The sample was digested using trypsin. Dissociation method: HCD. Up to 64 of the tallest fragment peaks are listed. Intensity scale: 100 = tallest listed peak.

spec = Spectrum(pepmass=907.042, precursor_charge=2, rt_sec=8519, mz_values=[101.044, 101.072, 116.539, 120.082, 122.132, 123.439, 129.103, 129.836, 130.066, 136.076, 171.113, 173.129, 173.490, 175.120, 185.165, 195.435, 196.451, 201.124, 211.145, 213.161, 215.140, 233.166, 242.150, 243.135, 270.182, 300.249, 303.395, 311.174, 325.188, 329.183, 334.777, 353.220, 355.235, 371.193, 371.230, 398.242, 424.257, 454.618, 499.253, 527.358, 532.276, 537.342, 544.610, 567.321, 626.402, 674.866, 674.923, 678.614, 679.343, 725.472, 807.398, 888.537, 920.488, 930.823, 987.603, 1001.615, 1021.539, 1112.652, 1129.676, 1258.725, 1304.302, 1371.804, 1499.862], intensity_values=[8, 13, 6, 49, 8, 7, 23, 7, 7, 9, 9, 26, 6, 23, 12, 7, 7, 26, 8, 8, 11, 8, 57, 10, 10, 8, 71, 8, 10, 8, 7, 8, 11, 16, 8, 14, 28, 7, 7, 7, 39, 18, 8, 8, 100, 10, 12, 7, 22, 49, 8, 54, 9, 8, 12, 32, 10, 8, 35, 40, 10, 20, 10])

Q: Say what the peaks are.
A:
175.12 y1+ +R
626.40 y5+
725.47 y6+ +V
888.54 y7+ +Y
1001.62 y8+ +L
1129.68 y9+ +Q
1258.73 y10+ +E
1371.80 y11+ +L
1499.86 y13+ +GA
201.12 b2+ +TV
371.23 b4+ +LG
1112.65 y9-NH3+
353.22 b4-H2O+
424.26 b5-H2O+
537.34 b6-H2O+
173.13 a2+
171.11 LG internal
185.17 VL-CO internal
211.15 PI internal
213.16 VL internal
215.14 LE-CO internal
242.15 QL internal
243.14 LE internal
270.18 VLG internal
355.24 IQL internal
371.19 LEQ internal
101.07 Imm-Q
136.08 Imm-Y

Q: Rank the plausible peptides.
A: TVLGALEQLYVPIQLR, 99%

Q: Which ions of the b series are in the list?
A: b2 and b4.

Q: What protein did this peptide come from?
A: Dipeptidase B, isoform A (Dip-B, Q9VFQ9), residues 120 to 135.

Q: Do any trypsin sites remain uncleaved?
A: None were missed.

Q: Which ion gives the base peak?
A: m/z 626.402 represents y5+, namely the last 5 residues (PIQLR), charge 1+.